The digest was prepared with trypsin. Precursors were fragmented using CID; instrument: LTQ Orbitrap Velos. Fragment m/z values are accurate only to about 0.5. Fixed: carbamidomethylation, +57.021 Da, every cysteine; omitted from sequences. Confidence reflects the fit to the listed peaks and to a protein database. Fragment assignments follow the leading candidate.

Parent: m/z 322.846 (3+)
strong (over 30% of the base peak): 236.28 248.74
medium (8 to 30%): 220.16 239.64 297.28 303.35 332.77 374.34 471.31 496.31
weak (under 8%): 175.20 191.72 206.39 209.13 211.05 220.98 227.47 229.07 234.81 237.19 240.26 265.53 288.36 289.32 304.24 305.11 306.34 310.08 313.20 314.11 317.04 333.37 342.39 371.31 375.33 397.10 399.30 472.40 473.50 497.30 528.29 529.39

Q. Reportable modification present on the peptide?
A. Yes, the peptide carries methylation on R2.

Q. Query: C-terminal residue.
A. Arginine (R)

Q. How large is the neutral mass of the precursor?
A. 965.516 Da [(m/z − 1.00728) × 3].

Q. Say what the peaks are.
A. {"303.35": "y2 +QR", "374.34": "y3 +A", "471.31": "y4 +P", "236.28": "y4 2+", "528.29": "y5 +G", "313.20": "y6 2+ +P", "220.16": "b5 2+", "496.31": "b6 +G", "248.74": "b6 2+", "297.28": "b7 2+ +P", "332.77": "b8 2+ +A", "239.64": "b6-H2O 2+", "375.33": "y3 M+1", "472.40": "y4 M+1", "497.30": "b6 M+1", "529.39": "y5 M+1"}

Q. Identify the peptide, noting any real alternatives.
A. GR(me)GGPGPAQR
Certainty: secure, 99%
Runners-up: -

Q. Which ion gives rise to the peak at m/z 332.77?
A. m/z 332.77 is assigned as b8 2+, that is, the first 8 residues (GRGGPGPA), charge 2+.

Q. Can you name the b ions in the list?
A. b5, b6, b7 and b8.